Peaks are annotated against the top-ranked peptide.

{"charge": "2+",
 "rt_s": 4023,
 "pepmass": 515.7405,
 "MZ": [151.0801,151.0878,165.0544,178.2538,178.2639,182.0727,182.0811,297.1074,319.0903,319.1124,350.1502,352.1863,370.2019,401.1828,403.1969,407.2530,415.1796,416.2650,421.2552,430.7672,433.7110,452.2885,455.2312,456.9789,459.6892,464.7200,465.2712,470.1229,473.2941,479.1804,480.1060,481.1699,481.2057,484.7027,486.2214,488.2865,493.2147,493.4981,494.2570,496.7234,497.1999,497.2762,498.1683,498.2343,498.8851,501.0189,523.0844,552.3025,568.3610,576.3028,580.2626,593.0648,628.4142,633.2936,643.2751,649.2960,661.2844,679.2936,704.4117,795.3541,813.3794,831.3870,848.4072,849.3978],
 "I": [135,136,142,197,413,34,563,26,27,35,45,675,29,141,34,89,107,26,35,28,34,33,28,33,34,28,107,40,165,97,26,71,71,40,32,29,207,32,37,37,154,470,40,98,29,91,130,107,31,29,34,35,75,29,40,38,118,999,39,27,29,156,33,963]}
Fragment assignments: 182.0811 = y1 +Y | 352.1863 = y3 +GI | 465.2712 = y4 +I | 552.3025 = y5 +S | 479.1804 = b4 | 679.2936 = b6 +SI | 849.3978 = b8 +GI | 661.2844 = b6-H2O | 831.3870 = b8-H2O
Candidates, best first: {"FDSESIGIY": "98%"}
Chemical formula: C47H67N9O17 | Error: +0.9 ppm | Explained intensity: 48% | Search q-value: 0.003

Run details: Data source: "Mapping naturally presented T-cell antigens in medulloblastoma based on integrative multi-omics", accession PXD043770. The sample material stems from Homo sapiens. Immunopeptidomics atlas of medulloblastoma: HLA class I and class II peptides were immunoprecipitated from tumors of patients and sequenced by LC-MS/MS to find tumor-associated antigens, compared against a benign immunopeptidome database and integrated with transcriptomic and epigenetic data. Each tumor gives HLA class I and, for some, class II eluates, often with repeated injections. Conditions of this sample: material: brain tumor tissue; clinical group: medulloblastoma; extract: HLA class I immunoprecipitation (W6/32). No protease was added before measurement. Peptides were fragmented with CID and the spectra were recorded on Orbitrap Fusion Lumos.